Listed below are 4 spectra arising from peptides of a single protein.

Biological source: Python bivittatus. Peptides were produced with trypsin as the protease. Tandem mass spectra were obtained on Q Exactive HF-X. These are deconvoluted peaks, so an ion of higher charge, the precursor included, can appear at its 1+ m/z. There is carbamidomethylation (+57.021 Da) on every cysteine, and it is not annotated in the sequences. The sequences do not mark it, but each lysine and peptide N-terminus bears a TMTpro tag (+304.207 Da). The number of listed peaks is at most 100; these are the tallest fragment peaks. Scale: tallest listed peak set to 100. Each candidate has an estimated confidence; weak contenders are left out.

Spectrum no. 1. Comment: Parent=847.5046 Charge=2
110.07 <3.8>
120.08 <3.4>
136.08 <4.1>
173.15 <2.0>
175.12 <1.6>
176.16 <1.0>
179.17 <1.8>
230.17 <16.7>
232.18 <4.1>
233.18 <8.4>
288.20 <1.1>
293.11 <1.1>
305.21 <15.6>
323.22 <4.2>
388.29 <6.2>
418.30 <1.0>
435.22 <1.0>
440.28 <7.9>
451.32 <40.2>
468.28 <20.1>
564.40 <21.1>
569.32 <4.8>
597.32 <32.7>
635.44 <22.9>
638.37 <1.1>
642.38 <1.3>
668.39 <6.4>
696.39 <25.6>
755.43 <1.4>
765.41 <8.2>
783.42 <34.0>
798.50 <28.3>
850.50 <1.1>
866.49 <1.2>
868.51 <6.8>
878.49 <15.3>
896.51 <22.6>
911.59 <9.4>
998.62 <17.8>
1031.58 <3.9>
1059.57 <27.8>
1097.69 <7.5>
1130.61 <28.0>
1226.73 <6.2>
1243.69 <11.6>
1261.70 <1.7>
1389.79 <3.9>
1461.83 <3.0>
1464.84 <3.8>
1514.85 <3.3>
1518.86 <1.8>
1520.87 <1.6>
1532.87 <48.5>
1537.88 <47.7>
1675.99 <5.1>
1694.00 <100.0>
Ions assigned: 1694.00 prec; 451.32 y1; 783.42 b4; 597.32 b2; 798.50 y4; 1130.61 b7; 1059.57 b6; 696.39 b3; 635.44 y3; 896.51 b5; 564.40 y2; 468.28 b1; 998.62 y6; 305.21 whole tag; 878.49 b5-H2O; 1243.69 b8; 911.59 y5; 765.41 b4-H2O; 440.28 a1; 1097.69 y7; 868.51 a5; 668.39 a3; 1226.73 y8; 569.32 a2; 136.08 immonium Y; 1031.58 a6; 755.43 a4; 435.22 internal SIYA
Peptide call: YEVSIYALK
Conf.: near certain, 99%

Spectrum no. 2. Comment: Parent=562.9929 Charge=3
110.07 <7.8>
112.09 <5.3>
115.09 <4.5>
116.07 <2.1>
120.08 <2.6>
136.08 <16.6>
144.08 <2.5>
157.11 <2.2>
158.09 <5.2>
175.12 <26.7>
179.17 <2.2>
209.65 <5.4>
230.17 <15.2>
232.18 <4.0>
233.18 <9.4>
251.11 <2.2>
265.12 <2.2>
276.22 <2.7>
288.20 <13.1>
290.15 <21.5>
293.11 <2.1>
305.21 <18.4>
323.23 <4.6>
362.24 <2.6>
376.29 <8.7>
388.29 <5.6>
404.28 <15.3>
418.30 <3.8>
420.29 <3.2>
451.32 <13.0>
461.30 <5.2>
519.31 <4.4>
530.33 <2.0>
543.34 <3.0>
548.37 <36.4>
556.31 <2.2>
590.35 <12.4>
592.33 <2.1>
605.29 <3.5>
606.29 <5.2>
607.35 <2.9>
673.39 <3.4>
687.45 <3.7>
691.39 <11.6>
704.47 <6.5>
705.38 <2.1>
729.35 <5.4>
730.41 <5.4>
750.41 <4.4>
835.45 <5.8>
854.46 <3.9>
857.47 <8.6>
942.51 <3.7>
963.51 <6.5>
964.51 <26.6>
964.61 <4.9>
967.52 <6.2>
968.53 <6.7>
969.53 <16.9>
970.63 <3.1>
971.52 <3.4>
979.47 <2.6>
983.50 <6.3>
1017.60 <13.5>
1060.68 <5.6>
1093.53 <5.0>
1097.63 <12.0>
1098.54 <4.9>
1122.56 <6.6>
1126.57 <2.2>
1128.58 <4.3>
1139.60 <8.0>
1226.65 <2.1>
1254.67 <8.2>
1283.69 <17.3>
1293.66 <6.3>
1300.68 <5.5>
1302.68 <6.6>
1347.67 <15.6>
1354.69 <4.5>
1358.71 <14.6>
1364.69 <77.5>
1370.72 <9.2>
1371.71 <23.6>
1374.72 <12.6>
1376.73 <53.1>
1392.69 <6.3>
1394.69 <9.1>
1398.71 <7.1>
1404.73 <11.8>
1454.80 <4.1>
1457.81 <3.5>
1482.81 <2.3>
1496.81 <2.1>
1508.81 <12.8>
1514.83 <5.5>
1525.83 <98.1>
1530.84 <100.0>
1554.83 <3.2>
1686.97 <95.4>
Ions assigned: 1686.97 prec; 548.37 y2; 305.21 whole tag; 1283.69 y8; 136.08 immonium Y; 404.28 b1; 451.32 y1; 590.35 b3; 1097.63 y6; 691.39 b4; 376.29 a1; 1139.60 b7; 704.47 y3; 983.50 b6; 112.09 immonium R-NH3; 461.30 b2; 854.46 b5; 687.45 y3-NH3; 673.39 b4-H2O
Peptide call: VGETYERPK
Conf.: near certain, 99%

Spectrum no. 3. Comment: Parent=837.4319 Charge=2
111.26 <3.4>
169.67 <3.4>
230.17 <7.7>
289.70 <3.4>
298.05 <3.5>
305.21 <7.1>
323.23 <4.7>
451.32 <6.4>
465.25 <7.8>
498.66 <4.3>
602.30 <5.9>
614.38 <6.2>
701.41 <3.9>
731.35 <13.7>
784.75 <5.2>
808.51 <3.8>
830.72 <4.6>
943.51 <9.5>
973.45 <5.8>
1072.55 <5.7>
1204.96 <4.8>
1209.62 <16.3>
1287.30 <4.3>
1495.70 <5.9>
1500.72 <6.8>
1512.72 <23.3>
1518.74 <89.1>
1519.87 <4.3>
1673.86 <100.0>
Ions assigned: 1673.86 prec; 1209.62 y8; 731.35 b3; 943.51 y6; 465.25 b1; 305.21 whole tag; 451.32 y1; 614.38 y2; 602.30 b2; 973.45 b6; 1072.55 y7; 701.41 y3
Peptide call: CHEGGQSYK
Conf.: near certain, 99%

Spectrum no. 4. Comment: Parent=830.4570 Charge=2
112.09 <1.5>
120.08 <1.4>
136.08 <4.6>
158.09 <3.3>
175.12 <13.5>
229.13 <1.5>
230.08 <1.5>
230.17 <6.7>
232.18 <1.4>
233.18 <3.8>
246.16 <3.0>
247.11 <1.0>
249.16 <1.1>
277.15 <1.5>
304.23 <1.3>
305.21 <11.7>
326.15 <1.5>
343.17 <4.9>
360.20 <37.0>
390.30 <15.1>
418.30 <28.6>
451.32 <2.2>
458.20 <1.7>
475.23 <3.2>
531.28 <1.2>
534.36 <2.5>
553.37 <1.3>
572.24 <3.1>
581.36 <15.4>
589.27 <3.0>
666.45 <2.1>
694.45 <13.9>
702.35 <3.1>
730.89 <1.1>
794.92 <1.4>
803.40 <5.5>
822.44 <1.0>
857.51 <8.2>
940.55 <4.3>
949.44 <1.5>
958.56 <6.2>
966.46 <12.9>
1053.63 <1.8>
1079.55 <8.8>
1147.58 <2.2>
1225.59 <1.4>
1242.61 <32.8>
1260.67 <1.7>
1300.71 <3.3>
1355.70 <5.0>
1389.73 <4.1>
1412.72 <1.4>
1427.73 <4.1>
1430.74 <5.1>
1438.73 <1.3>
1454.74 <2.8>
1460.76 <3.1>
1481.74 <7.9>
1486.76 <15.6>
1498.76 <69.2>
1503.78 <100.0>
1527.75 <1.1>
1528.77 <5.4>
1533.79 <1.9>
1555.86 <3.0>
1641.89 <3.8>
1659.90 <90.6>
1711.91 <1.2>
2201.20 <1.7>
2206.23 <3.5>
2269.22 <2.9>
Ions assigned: 1659.90 prec; 360.20 y3; 1242.61 y10; 418.30 b1; 581.36 b2; 390.30 a1; 694.45 b3; 175.12 y1; 966.46 y8; 305.21 whole tag; 1079.55 y9; 857.51 b4; 958.56 b5; 803.40 y7; 343.17 y3-NH3; 136.08 immonium Y; 940.55 b5-H2O; 1300.71 b8; 158.09 y1-NH3; 475.23 y4; 572.24 y5-NH3; 702.35 y6; 246.16 y2; 589.27 y5; 666.45 a3; 1053.63 b6-H2O; 458.20 y4-NH3; 229.13 y2-NH3; 112.09 immonium R-NH3; 949.44 y8-NH3; 1225.59 y10-NH3; 553.37 a2
Peptide call: IYIYTLNDNAR
Conf.: near certain, 99%

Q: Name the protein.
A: Fibronectin (FN1, A0A9F5IAW4).